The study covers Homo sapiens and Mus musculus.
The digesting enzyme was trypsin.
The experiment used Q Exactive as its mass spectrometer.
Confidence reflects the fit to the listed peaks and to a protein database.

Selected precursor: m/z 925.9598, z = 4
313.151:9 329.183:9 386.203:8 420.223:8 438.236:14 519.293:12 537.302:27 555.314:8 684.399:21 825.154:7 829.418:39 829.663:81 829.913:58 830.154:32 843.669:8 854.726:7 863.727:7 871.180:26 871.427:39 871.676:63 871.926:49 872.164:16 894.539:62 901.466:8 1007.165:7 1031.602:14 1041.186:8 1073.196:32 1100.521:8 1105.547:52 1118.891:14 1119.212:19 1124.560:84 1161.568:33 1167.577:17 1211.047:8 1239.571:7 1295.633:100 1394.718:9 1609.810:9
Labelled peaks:
m/z 684.399: y6
m/z 894.539: y8 +PL
m/z 1031.602: y9 +H
m/z 901.466: y22+++
m/z 1007.165: y25+++ +SDD
m/z 1073.196: y27+++ +PT
m/z 1105.547: y28+++ +P
m/z 1124.560: y29+++ +G
m/z 843.669: y29++++
m/z 329.183: b3 +TVQ
m/z 386.203: b4 +G
m/z 420.223: internal-KYGA
Plausible peptides: {"TVQGPPTSDDIFEREYKYGAHNYHPLPVALER isolated at M+1": "very low, 25%", "TVQGPPTSDDIFEREYKYGAHN(deam)YHPLPVALER": "very low, 15%"}
Neutral mass: 3699.810 Da (M+1 peak)